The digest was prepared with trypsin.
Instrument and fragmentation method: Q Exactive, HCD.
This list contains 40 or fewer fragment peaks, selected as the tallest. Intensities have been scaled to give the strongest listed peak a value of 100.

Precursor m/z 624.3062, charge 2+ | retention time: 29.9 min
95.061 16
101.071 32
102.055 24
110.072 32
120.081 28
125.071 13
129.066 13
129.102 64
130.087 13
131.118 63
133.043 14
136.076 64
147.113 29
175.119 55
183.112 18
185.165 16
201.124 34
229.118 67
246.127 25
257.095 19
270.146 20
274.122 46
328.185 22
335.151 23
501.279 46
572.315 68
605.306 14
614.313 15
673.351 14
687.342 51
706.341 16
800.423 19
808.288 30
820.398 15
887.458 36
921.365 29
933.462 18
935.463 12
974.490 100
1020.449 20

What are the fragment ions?
175.12 (y1), 501.28 (y4), 572.32 (y5), 687.34 (y6), 800.42 (y7), 887.46 (y8), 974.49 (y9), 274.12 (b2), 246.13 (a2), 101.07 (imm. Q), 133.04 (imm. C(cam))

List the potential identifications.
LC(cam)SSLDAPQTR - 99%

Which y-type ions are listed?
y1, y4, y5, y6, y7, y8 and y9.

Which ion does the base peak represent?
mz=974.490; ion=y9; description=the last 9 residues (SSLDAPQTR), charge 1+

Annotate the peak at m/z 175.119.
That peak, m/z 175.119, is y1: the last residue (R), charge 1+.

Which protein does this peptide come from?
Netrin receptor UNC5C (UNC5C, O95185, Homo sapiens), residues 852 to 862 (not unique: other genes encoding it, 1).